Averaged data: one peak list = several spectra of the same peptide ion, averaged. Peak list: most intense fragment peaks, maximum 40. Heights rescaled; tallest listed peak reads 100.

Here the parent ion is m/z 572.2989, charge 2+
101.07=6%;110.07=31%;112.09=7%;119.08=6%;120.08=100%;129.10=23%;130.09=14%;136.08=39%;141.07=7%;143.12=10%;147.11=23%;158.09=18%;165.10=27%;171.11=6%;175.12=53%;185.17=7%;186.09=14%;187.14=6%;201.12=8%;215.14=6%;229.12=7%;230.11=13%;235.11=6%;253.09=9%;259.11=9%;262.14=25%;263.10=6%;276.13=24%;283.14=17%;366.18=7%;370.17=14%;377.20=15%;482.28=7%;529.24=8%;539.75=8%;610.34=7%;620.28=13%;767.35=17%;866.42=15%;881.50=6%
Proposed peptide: FDGTLQGIHR (0.90)
PTMs: none; Molecular formula: C50H78N16O15; Taxon: Escherichia coli; Order not shown by the fragments: F1-D2, G3-L5, G7-H9
Annotated peaks: 101.07 is imm(Q), 110.07 is imm(H), 112.09 is imm(R-NH3), 120.08 is imm(F), 158.09 is y1-NH3, 175.12 is y1, 235.11 is a2, 263.10 is b2, 482.28 is y4, 610.34 is y5, 881.50 is y8

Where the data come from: Organism of origin: Escherichia coli. The fragments were produced by HCD.